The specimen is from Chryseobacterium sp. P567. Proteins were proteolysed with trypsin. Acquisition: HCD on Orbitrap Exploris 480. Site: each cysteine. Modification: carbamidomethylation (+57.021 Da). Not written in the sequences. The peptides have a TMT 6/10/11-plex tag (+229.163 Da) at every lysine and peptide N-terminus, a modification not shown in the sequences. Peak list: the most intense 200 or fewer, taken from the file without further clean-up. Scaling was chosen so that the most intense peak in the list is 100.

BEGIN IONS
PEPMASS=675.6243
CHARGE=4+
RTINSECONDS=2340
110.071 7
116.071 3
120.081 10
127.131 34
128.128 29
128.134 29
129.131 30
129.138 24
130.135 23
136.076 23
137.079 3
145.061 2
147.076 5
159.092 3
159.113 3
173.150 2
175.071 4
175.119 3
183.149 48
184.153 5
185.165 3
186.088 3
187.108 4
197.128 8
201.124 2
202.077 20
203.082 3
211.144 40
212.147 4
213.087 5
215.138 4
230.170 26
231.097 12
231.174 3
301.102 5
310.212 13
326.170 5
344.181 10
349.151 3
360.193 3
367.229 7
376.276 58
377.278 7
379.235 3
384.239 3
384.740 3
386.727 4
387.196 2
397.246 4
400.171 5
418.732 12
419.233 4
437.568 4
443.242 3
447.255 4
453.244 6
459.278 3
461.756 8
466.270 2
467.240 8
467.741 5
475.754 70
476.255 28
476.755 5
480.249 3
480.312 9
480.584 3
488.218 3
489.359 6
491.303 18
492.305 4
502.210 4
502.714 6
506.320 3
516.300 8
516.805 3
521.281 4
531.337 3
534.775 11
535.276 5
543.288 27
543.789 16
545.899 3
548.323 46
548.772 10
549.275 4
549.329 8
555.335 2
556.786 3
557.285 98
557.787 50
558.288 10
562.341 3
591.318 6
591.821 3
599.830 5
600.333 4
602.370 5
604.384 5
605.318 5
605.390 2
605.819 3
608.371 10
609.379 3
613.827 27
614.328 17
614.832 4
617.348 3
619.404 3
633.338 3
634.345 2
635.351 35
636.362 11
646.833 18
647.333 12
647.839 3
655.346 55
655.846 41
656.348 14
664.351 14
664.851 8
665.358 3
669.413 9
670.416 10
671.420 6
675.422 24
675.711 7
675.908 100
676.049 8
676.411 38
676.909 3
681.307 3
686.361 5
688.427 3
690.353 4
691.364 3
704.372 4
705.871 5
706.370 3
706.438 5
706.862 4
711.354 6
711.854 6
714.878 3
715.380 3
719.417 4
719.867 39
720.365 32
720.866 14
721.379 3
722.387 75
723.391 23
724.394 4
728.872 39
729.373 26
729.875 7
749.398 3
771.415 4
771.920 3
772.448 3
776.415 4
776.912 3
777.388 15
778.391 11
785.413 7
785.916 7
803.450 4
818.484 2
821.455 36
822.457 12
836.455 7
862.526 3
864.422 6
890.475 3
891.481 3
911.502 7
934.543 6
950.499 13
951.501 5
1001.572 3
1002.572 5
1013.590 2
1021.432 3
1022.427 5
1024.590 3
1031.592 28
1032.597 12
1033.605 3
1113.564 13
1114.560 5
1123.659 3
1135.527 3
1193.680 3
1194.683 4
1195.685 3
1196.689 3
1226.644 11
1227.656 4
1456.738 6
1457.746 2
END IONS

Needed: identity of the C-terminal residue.
K = lysine.

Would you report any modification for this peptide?
None to report.

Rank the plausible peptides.
#1 HLQNNNYLTEIVPIVSSGDK [0.99]

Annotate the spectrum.
376.276: y1; 491.303: y2; 548.323: y3; 635.351: y4; 722.387: y5; 821.455: y6; 934.543: y7; 1031.592: y8; 516.300: y8^2; 367.229: b1; 480.312: b2; 608.371: b3; 836.455: b5; 418.732: b5^2; 950.499: b6; 475.754: b6^2; 1113.564: b7; 557.285: b7^2; 1226.644: b8; 613.827: b8^2; 664.351: b9^2; 1456.738: b10; 728.872: b10^2; 785.413: b11^2; 617.348: y4-H2O; 704.372: y5-H2O; 803.450: y6-H2O; 1013.590: y8-H2O; 467.240: b6-NH3^2; 548.772: b7-NH3^2; 605.318: b8-NH3^2; 655.346: b9-H2O^2; 719.867: b10-H2O^2; 776.415: b11-H2O^2; 145.061: SG internal; 147.076: SS-CO internal; 159.113: VS-CO internal; 175.071: SS internal; 183.149: PI-CO internal; 187.108: VS internal; 197.128: VP internal; 211.144: PI internal; 213.087: TE-H2O internal; 215.138: LT internal; 231.097: TE internal; 310.212: IVP internal; 326.170: LTE-H2O internal; 344.181: LTE internal; 397.246: PIVS internal; 110.071: Imm-H; 136.076: Imm-Y; 230.170: cleaved tag; 127.131: reporter ion; 128.128: reporter ion; 128.134: reporter ion; 129.131: reporter ion; 129.138: reporter ion; 130.135: reporter ion; 137.079: Imm-Y iso1; 184.153: PI-CO internal iso1; 212.147: PI internal iso1; 231.174: cleaved tag iso1; 377.278: y1 iso1; 419.233: b5^2 iso1; 467.741: b6-NH3^2 iso1; 476.255: b6^2 iso1; 476.755: b6^2 iso2; 492.305: y2 iso1; 516.805: y8^2 iso1; 549.275: b7-NH3^2 iso1; 549.329: y3 iso1; 557.787: b7^2 iso1; 558.288: b7^2 iso2; 605.819: b8-NH3^2 iso1; 609.379: b3 iso1; 614.328: b8^2 iso1; 614.832: b8^2 iso2; 655.846: b9-H2O^2 iso1; 656.348: b9-H2O^2 iso2; 664.851: b9^2 iso1; 665.358: b9^2 iso2; 720.365: b10-H2O^2 iso1; 720.866: b10-H2O^2 iso2; 723.391: y5 iso1; 724.394: y5 iso2; 729.373: b10^2 iso1; 729.875: b10^2 iso2; 776.912: b11-H2O^2 iso1; 785.916: b11^2 iso1; 822.457: y6 iso1; 951.501: b6 iso1; 1032.597: y8 iso1; 1033.605: y8 iso2; 1114.560: b7 iso1; 1227.656: b8 iso1; 1457.746: b10 iso1